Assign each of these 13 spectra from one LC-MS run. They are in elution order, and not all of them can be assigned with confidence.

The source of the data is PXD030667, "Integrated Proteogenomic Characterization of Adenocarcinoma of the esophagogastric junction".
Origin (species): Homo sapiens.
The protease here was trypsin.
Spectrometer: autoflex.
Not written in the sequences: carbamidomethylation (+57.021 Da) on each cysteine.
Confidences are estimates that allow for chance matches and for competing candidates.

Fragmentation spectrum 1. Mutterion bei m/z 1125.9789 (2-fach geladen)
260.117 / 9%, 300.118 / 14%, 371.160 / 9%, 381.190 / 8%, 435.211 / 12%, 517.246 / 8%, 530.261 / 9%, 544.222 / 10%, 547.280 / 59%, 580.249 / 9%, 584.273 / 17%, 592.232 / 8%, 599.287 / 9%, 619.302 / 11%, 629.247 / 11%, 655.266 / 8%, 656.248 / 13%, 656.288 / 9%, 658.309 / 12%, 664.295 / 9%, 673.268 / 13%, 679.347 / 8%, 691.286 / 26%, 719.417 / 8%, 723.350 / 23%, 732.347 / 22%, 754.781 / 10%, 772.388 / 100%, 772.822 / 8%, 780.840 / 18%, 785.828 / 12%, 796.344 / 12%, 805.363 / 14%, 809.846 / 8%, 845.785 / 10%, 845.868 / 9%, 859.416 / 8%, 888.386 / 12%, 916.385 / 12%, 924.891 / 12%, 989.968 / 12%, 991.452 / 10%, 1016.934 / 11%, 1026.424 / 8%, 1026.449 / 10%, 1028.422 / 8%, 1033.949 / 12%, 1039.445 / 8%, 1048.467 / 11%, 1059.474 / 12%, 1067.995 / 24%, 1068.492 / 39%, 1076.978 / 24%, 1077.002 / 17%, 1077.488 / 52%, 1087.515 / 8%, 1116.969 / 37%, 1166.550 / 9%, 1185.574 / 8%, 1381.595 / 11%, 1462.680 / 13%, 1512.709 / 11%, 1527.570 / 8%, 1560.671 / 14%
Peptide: SSQTGTEPGAAHTS(ph)SPQPSTSR (prob. 0.55); or SSQTGTEPGAAHTSS(ph)PQPSTSR (prob. 0.20); or SSQTGTEPGAAHT(ph)SSPQPSTSR (prob. 0.10)
The doubt is over which residue is modified.
Neutral mass: 2249.943 Da
Annotated peaks (best match): y7+ = 772.388; y5+ = 547.280; prec-H2O++ = 1116.969; b7+ = 691.286; y15++ = 780.840; prec-H3PO4++ = 1077.002; y15+ = 1560.671; b7-H2O+ = 673.268; y15-H3PO4+ = 1462.680; y20-H3PO4++ = 989.968; b10+ = 916.385; y6-NH3+ = 658.309; b15-H3PO4+ = 1381.595; y12-H3PO4++ = 619.302; y5-NH3+ = 530.261; y11-H3PO4+ = 1166.550; y9+ = 1026.424; y8+ = 859.416

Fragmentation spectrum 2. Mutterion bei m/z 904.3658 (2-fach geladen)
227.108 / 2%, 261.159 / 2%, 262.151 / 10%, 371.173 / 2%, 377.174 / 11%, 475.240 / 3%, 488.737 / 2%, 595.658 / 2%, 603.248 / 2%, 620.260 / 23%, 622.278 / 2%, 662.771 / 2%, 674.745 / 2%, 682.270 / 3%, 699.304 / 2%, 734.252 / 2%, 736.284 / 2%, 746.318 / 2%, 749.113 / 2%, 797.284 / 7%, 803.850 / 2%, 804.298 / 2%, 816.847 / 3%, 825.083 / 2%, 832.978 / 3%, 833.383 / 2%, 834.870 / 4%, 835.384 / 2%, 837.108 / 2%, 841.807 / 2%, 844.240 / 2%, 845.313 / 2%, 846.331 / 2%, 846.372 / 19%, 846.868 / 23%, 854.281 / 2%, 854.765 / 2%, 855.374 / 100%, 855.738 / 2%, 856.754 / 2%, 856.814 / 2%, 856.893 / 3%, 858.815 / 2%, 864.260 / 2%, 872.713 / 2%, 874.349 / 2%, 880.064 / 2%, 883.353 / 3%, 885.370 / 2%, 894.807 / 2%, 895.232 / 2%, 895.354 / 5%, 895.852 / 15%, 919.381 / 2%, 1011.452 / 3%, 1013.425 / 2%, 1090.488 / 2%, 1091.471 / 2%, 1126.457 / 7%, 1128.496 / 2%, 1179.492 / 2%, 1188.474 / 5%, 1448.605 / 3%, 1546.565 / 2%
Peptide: SRS(ph)RDDLYDQDDSR (prob. 0.55); or S(ph)RSRDDLYDQDDSR (prob. 0.30)
The doubt is over which residue is modified.
Neutral mass: 1806.717 Da
Annotated peaks (best match): prec-H3PO4++ = 855.374; y5+ = 620.260; prec-NH3++ = 895.852; y3+ = 377.174; y2+ = 262.151; b6+ = 797.284; y9+ = 1126.457; prec-H2O++ = 895.354; b9+ = 1188.474; y8+ = 1011.452; b5+ = 682.270; b12-H3PO4+ = 1448.605; y11++ = 699.304; y5-NH3+ = 603.248; b9-H3PO4+ = 1090.488; b12+ = 1546.565

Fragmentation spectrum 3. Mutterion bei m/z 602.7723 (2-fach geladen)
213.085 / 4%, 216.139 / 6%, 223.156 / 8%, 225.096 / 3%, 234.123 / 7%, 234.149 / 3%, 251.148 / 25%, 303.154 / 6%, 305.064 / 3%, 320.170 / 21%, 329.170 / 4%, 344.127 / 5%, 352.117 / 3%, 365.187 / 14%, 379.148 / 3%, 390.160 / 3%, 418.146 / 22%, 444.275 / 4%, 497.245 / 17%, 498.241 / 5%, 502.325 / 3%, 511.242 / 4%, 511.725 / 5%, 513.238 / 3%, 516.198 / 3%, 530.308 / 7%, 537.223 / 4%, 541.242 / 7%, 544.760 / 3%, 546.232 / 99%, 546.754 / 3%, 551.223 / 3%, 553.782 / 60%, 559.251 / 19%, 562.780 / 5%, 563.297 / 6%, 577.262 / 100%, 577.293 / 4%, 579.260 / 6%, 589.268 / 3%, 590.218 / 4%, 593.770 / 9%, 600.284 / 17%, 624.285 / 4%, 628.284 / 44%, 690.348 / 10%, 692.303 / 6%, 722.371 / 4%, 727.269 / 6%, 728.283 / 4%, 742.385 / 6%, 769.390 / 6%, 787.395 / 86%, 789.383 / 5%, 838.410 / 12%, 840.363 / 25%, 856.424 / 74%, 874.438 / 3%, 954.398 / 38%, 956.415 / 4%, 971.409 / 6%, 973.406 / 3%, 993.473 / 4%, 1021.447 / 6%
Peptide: IHS(ph)PIPDMSK (prob. 0.99)
Modified residues: phosphorylation on S3
Elemental formula: C49H82N13O18PS
Calculated monoisotopic mass: 1203.5359 Da
Error: -4.9 ppm
Backbone bonds with an ion: 7 of 9
Neutral mass: 1203.530 Da
Annotated peaks: y5+ = 577.262; y9++ = 546.232; y7+ = 787.395; y8-H3PO4+ = 856.424; prec-H3PO4++ = 553.782; b5+ = 628.284; y8+ = 954.398; b7+ = 840.363; b2+ = 251.148; b3+ = 418.146; b3-H3PO4+ = 320.170; y5-H2O+ = 559.251; y9-H3PO4++ = 497.245; y3+ = 365.187; y6+ = 690.348; prec-H2O++ = 593.770; a2+ = 223.156; b5-H3PO4+ = 530.308; y2-H2O+ = 216.139; b7-H3PO4+ = 742.385; b8+ = 971.409; y7-H2O+ = 769.390; PDM internal = 344.127; y9-H3PO4+ = 993.473; y9-H2O++ = 537.223; PD internal = 213.085; a3+ = 390.160; y2+ = 234.149; HS(ph) internal = 305.064

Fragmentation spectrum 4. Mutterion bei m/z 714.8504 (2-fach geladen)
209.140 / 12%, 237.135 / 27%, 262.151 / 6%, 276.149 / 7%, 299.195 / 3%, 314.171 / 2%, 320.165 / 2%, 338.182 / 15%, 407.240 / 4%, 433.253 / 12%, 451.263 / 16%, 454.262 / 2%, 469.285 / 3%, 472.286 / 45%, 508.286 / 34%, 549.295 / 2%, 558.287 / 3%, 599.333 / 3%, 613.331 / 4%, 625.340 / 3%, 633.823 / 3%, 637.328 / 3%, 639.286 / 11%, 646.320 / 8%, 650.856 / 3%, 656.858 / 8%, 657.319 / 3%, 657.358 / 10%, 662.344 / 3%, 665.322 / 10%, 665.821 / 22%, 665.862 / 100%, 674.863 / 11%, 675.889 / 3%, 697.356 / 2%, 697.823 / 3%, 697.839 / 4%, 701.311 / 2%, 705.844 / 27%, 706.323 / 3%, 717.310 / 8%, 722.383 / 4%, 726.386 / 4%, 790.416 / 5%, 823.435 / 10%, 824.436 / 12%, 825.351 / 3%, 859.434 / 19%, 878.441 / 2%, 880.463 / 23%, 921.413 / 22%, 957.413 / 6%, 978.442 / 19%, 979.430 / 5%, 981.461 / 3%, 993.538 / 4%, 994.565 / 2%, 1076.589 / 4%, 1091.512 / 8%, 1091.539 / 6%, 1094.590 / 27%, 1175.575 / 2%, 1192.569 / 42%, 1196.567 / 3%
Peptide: HVTLGPGQS(ph)PLSR (prob. 0.99)
Modified residues: phosphorylation on S9
Elemental formula: C58H98N19O21P
Calculated monoisotopic mass: 1427.6922 Da
Error: -4.2 ppm
Backbone bonds with an ion: 8 of 12
Neutral mass: 1427.686 Da
Annotated peaks: prec-H3PO4++ = 665.862; y4+ = 472.286; y11+ = 1192.569; b5+ = 508.286; prec-H2O++ = 705.844; y11-H3PO4+ = 1094.590; b2+ = 237.135; y9-H3PO4+ = 880.463; y8+ = 921.413; y9+ = 978.442; b9-H3PO4+ = 859.434; b4+ = 451.263; b3+ = 338.182; a2+ = 209.140; b4-H2O+ = 433.253; y5+ = 639.286; y8-H3PO4+ = 823.435; y12++ = 646.320; y10+ = 1091.512; y2+ = 262.151; b9+ = 957.413; b8+ = 790.416; y10-H3PO4+ = 993.538; y7-H3PO4+ = 726.386

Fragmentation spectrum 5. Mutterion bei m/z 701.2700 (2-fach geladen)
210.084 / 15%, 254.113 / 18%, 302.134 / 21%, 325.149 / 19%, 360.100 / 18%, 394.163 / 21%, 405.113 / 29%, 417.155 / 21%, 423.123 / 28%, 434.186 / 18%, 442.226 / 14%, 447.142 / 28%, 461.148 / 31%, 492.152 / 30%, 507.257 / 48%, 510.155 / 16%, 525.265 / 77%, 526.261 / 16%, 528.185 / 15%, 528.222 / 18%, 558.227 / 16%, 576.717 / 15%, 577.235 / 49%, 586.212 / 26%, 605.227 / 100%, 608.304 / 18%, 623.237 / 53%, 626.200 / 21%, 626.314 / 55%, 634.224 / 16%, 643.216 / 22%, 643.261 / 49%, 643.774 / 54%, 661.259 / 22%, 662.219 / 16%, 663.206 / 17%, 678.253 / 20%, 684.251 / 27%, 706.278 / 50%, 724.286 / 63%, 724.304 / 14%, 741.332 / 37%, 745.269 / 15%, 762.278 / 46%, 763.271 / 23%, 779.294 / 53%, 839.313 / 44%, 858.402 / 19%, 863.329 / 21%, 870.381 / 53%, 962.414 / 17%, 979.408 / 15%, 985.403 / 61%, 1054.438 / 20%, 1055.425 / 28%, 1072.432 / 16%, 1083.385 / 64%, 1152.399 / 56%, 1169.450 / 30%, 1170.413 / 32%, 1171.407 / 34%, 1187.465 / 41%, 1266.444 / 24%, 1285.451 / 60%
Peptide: S(ph)PSASITDEDSNV (prob. 0.98)
Modified residues: phosphorylation on S1
Elemental formula: C52H85N14O29P
Calculated monoisotopic mass: 1400.5344 Da
Error: -6.4 ppm
Backbone bonds with an ion: 8 of 12
Neutral mass: 1400.525 Da
Annotated peaks: b6-H2O+ = 605.227; b6-H3PO4+ = 525.265; b10+ = 1083.385; b7+ = 724.286; b10-H3PO4+ = 985.403; b11-H2O+ = 1152.399; b7-H3PO4+ = 626.314; b6+ = 623.237; y7+ = 779.294; b9-H3PO4+ = 870.381; b7-H2O+ = 706.278; y7-NH3+ = 762.278; b8+ = 839.313; b8-H3PO4+ = 741.332; b11+ M+1 = 1171.407; b11+ = 1170.413; TDED internal = 461.148; b5-H2O+ = 492.152; b4-H2O+ = 405.113; b4+ = 423.123; b12-H2O+ = 1266.444; y4-NH3+ = 417.155; y3-NH3+ = 302.134; y6+ = 678.253; b4-H3PO4+ = 325.149; b3-H3PO4+ = 254.113; DED internal = 360.100; y4+ = 434.186; b5+ = 510.155; b11-H3PO4+ = 1072.432; y9+ = 979.408

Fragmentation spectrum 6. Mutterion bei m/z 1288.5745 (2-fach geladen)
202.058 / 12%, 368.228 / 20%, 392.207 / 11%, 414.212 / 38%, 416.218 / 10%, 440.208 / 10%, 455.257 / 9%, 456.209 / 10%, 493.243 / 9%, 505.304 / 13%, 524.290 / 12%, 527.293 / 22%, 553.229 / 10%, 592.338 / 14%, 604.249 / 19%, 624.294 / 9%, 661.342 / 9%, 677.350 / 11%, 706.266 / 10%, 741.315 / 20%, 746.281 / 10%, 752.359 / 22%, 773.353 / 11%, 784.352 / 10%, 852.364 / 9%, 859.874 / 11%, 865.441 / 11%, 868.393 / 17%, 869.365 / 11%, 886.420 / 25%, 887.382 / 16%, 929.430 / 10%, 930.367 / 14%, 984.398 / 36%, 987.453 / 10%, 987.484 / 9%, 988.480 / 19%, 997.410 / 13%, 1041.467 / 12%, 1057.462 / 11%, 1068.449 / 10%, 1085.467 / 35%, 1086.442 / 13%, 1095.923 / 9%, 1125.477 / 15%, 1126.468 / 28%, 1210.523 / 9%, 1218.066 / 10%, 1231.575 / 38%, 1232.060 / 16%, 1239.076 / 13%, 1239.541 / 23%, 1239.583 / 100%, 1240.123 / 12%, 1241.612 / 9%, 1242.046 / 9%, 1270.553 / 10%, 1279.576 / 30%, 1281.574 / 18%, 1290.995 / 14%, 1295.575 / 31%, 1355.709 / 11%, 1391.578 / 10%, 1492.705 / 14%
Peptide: KGS(ph)ISSTQDTPVAVEEDCSLASSK (prob. 0.45); or KGSIS(ph)STQDTPVAVEEDCSLASSK (prob. 0.40); or KGSISS(ph)TQDTPVAVEEDCSLASSK (prob. 0.10)
The doubt is over which residue is modified.
Neutral mass: 2575.134 Da
Annotated peaks (best match): prec-H3PO4++ = 1239.583; b9+ = 984.398; b10+ = 1085.467; y12+ = 1295.575; prec-H2O++ = 1279.576; b9-H3PO4+ = 886.420; y7+ = 752.359; b7+ = 741.315; b4-H3PO4+ = 368.228; b12+ = 1281.574; y10+ = 1125.477; y6+ = 592.338; y5+ = 505.304; b14-H3PO4++ = 677.350; y4+ = 392.207; b8+ = 869.365; b19-H3PO4++ = 987.453; b5+ = 553.229; b5-H3PO4+ = 455.257; b8-NH3+ = 852.364; b10-H3PO4+ = 987.484

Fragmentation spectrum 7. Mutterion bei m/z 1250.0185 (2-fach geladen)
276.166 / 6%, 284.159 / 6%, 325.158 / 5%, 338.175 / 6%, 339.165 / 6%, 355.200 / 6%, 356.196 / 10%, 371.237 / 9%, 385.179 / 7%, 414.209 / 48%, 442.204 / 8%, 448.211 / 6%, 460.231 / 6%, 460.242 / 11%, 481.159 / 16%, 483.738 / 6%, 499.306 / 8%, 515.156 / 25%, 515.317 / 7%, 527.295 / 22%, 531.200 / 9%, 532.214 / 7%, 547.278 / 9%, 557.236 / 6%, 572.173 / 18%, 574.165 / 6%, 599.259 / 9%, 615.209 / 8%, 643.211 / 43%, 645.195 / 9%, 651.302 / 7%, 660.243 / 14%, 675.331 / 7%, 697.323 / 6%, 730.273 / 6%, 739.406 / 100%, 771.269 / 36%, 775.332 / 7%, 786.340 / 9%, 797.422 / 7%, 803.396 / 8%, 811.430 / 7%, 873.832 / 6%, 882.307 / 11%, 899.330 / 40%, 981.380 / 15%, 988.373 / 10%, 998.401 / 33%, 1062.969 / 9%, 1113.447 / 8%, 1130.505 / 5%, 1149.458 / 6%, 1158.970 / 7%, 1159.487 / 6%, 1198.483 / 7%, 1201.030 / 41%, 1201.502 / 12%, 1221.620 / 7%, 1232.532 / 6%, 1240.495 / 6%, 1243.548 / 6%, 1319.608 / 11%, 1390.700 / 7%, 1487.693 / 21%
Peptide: (pyro)-QGADREES(ph)PM(ox)TGVCVQQSPVASS (prob. 0.55); or (pyro)-QGADREESPM(ox)T(ph)GVCVQQSPVASS (prob. 0.15); or (pyro)-QGADREESPM(ox)TGVCVQQS(ph)PVASS (prob. 0.15)
The doubt is over which residue is modified.
Neutral mass: 2498.022 Da
Annotated peaks (best match): prec-H3PO4++ = 1201.030; y5+ = 460.242; y13+ = 1319.608; y6+ = 547.278; y8+ = 803.396; y7+ = 675.331; b12-H3PO4+ = 1240.495

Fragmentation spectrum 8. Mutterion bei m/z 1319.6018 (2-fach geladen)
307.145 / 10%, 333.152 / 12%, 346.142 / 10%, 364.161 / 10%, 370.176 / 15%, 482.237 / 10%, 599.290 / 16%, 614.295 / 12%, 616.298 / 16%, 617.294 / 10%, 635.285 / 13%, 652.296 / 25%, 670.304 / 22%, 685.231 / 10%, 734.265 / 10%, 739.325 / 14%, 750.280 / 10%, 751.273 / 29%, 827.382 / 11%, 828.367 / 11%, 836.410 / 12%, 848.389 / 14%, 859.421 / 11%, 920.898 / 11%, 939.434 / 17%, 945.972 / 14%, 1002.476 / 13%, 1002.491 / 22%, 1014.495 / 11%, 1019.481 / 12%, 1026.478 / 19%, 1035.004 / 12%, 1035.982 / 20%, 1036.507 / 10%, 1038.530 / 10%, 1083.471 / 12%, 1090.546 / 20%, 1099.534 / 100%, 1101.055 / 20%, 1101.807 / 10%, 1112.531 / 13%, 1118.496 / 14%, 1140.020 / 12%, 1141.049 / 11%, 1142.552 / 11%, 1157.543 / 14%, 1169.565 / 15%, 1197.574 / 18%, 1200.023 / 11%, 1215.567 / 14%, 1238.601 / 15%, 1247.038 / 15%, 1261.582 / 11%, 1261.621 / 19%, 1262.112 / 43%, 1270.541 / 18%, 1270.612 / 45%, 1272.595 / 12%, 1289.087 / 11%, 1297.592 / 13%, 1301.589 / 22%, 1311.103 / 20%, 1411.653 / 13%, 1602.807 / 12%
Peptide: TTGT(ph)PPDSSLVTYELHSRPEQDK (prob. 0.65); or T(ph)TGTPPDSSLVTYELHSRPEQDK (prob. 0.10); or TTGTPPDS(ph)SLVTYELHSRPEQDK (prob. 0.10); or TTGTPPDSS(ph)LVTYELHSRPEQDK (prob. 0.05)
The doubt is over which residue is modified.
Neutral mass: 2637.189 Da
Annotated peaks (best match): y19++ = 1099.534; prec-H3PO4++ = 1270.612; b7-H3PO4+ = 652.296; y17++ = 1002.491; prec-NH3++ = 1311.103; y19-H2O++ = 1090.546; b22-H3PO4++ = 1197.574; b10-H3PO4+ = 939.434; y5+ = 616.298; y21-H3PO4++ = 1169.565; y10+ = 1238.601; b11-H2O+ = 1118.496; b8-H3PO4+ = 739.325; y7+ = 859.421; y20-H3PO4++ = 1141.049; b7+ = 750.280; b11-H3PO4+ = 1038.530

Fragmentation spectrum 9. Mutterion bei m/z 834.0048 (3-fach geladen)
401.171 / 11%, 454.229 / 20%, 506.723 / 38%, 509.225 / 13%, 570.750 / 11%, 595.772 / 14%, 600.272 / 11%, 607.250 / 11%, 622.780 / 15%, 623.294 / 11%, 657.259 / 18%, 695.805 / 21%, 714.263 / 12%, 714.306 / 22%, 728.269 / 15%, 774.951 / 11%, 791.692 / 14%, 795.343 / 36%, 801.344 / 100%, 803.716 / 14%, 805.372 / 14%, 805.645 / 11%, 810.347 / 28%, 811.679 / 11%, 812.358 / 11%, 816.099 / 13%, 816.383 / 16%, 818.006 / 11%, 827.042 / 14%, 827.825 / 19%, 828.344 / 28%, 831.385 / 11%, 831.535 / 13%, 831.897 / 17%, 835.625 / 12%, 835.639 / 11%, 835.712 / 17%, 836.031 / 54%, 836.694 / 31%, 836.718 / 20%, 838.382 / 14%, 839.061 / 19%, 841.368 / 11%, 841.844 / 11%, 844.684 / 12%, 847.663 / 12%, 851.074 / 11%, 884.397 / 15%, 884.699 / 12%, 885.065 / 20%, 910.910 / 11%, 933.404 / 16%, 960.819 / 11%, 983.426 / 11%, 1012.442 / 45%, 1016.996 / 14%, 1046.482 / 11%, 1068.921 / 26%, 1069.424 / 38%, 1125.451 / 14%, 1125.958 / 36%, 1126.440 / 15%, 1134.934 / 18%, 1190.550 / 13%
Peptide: SYIGSNHSSLGSMS(ph)PSNMEGYSK (prob. 0.85)
Modified residues: phosphorylation on S14
Elemental formula: C100H155N28O41PS2
Calculated monoisotopic mass: 2499.0084 Da
Error: -6.3 ppm
Backbone bonds with an ion: 10 of 22
Neutral mass: 2498.993 Da
Annotated peaks: prec-H3PO4+++ = 801.344; y9+ = 1012.442; y9++ = 506.723; y20++ M+1 = 1069.424; y21++ M+1 = 1125.958; y7-H2O+ = 810.347; y7+ = 828.344; y20++ = 1068.921; y6+ = 714.306; b14-H3PO4++ = 695.805; y4+ = 454.229; y15++ = 827.825; b9+ = 933.404; y21++ = 1125.451; b12++ = 595.772; b12+ = 1190.550; b10+ = 1046.482

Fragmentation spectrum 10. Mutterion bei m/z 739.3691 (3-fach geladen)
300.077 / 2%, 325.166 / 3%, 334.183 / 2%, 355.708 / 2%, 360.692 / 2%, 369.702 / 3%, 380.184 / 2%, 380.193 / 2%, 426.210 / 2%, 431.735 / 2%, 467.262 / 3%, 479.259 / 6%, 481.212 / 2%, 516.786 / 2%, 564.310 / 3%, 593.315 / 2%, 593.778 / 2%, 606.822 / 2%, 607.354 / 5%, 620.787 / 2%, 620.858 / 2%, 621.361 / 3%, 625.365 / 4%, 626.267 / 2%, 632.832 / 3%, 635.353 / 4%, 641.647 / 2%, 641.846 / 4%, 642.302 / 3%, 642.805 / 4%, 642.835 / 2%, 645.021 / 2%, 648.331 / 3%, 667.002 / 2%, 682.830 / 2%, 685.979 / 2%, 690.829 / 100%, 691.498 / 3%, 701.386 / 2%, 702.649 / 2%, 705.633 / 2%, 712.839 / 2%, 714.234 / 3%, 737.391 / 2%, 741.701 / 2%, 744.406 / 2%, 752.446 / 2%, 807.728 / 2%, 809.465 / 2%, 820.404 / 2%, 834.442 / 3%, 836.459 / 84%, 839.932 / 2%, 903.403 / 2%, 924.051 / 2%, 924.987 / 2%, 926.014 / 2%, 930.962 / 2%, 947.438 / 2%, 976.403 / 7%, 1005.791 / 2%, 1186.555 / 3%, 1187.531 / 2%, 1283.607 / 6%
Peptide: TQKPNPAVPPPLSSS(ph)PLYSR (prob. 0.70); or TQKPNPAVPPPLSS(ph)SPLYSR (prob. 0.10); or TQKPNPAVPPPLS(ph)SSPLYSR (prob. 0.05)
The doubt is over which residue is modified.
Neutral mass: 2215.085 Da
Annotated peaks (best match): y12++ = 690.829; b8+ = 836.459; y8+ = 976.403; PNPAV internal = 479.259; y11+ = 1283.607; y5+ = 635.353; y12-H3PO4++ = 641.846; y11++ M+1 = 642.805; b12++ M+1 = 621.361; b9++ = 467.262; y11++ = 642.302; y10+ = 1186.555; b6-NH3++ = 325.166; b11++ = 564.310; b12++ = 620.858; PNPA internal = 380.193; y10++ = 593.778; y11-H3PO4++ = 593.315; b7+ = 737.391; b7-NH3++ = 360.692

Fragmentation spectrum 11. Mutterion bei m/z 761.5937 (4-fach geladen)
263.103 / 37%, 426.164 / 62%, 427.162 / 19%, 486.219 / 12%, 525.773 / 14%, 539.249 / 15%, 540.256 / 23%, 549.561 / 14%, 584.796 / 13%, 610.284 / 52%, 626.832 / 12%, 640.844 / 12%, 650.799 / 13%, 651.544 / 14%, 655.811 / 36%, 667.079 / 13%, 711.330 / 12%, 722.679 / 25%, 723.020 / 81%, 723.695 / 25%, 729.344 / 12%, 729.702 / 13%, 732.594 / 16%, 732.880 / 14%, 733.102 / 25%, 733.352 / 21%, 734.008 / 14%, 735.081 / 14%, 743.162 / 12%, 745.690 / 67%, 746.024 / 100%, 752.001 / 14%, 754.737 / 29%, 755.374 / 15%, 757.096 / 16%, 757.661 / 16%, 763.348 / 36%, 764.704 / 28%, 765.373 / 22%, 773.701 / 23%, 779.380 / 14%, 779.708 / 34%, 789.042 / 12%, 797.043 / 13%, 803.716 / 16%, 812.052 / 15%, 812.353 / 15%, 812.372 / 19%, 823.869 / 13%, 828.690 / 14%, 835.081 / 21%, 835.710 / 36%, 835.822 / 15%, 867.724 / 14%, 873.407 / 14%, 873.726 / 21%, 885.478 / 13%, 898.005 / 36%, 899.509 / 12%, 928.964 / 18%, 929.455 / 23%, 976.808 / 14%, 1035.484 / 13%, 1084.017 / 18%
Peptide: DFYLATS(ph)PPDSFLDDHHLTRPHPER (prob. 0.85)
Modified residues: phosphorylation on S7
Elemental formula: C133H192N37O44P
Calculated monoisotopic mass: 3042.3661 Da
Error: -6.7 ppm
Backbone bonds with an ion: 8 of 24
Neutral mass: 3042.346 Da
Annotated peaks: b3+ = 426.164; b5+ = 610.284; b2+ = 263.103; y21+++ = 835.710; y18+++ = 722.679; y15++ = 928.964; prec-H2O++++ = 757.096; b4+ = 539.249; y12++ = 755.374; y22+++ = 873.407; b6+ = 711.330

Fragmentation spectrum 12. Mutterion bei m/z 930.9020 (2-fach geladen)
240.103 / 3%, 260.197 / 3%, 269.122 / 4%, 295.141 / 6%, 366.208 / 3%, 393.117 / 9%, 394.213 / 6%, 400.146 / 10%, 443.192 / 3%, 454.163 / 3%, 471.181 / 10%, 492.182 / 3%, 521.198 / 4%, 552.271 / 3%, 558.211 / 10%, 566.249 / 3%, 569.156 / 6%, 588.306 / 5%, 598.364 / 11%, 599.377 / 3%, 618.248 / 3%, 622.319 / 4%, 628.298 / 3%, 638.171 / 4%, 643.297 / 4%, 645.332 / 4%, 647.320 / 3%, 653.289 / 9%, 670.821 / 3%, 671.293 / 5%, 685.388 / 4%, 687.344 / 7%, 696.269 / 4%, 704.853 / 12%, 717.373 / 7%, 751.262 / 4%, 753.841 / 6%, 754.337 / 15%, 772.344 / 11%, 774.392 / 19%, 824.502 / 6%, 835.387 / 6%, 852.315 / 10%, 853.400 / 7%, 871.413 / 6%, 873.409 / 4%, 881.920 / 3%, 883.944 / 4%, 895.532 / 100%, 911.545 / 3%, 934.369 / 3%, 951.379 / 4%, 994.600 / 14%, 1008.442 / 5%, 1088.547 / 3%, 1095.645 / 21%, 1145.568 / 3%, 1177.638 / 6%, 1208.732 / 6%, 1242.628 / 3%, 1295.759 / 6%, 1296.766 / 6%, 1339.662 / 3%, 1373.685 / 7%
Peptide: S(ph)NDGWTPLHVAAHYGR (prob. 0.50); or GNAESQHVEHEFYGEK (prob. 0.10); or SNDGWTPLHVAAHY(ph)GR (prob. 0.05)
Neutral mass: 1859.789 Da
Annotated peaks (best match): b8-H3PO4+ = 853.400; b8+ = 951.379; prec-H3PO4++ = 881.920

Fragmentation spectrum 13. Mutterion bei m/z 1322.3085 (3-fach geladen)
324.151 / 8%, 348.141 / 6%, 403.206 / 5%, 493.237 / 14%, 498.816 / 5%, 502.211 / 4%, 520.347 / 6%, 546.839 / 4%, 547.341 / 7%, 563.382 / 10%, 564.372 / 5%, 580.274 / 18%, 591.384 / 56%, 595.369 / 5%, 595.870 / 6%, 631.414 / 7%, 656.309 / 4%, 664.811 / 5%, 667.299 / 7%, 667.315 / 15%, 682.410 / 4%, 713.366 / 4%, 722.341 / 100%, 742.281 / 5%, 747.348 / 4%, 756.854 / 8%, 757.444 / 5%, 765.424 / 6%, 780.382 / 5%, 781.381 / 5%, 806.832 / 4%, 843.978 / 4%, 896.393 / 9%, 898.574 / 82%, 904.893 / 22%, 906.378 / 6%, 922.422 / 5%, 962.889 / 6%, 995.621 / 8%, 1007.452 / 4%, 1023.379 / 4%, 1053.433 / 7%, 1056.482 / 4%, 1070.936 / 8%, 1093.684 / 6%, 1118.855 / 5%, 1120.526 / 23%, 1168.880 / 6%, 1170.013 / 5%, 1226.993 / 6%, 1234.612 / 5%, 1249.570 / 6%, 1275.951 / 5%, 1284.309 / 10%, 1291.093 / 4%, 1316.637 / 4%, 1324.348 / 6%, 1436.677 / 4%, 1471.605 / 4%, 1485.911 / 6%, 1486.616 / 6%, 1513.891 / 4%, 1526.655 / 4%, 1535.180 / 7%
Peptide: APVPLLPPLPPPPPEPESSEDPTS(ph)PPEPQDLSSSVCK (prob. 0.85)
Modified residues: phosphorylation on S24
Elemental formula: C173H271N40O62PS
Calculated monoisotopic mass: 3963.8741 Da
Error: +7.5 ppm
Backbone bonds with an ion: 12 of 36
Neutral mass: 3963.904 Da
Annotated peaks: y13++ = 722.341; b9+ = 898.574; b6+ = 591.384; y10+ = 1120.526; y16++ = 904.893; y5+ = 580.274; y6+ = 667.315; y4+ = 493.237; y14-H3PO4++ = 756.854; b10+ = 995.621; PLLPPL internal = 631.414; PVPLL internal = 520.347; y11+ = 1249.570; y22++ = 1226.993; y12-H2O++ = 664.811; y7+ = 780.382; prec-NH3+++ = 1316.637